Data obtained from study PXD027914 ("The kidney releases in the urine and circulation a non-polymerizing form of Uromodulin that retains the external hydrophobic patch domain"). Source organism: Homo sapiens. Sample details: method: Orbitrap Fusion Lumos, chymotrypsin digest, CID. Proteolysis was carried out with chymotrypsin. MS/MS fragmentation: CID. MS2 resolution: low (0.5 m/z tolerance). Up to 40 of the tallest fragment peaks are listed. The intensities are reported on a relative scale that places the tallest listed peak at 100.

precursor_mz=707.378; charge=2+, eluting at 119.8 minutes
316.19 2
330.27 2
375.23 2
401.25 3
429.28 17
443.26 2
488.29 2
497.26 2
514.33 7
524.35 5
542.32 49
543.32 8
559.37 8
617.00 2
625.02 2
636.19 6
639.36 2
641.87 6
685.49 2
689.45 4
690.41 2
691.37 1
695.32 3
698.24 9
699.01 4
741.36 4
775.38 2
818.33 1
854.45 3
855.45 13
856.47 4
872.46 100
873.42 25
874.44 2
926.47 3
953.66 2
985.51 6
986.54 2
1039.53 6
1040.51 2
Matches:
#1 ITDVIPSEAINEL (prob. 99%)
Modifications: none | Chemical formula: C62H104N14O23 | Theoretical neutral mass: 1412.7399 Da | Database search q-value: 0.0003 | From protein: Antithrombin-III (SERPINC1, P01008) | Location: 230-242 | Taxon: Homo sapiens | Measured neutral mass: 1412.741 Da | Termini: one end was not made by the enzyme | Residues the ladder does not order: I1-V4, S7-E8, N11-L13
Assignments: 872.46 [y8], 542.32 [b5], 873.42 [y8 isotope], 429.28 [b4], 855.45 [b8], 698.24 [precursor-H2O++], 543.32 [b5 isotope], 559.37 [y5], 514.33 [a5], 985.51 [y9], 1039.53 [b10], 524.35 [b5-H2O], 856.47 [b8 isotope], 401.25 [a4], 926.47 [b9], 854.45 [y8-H2O], 375.23 [y3], 986.54 [y9 isotope], 639.36 [b6], 1040.51 [b10 isotope], 488.29 [y4]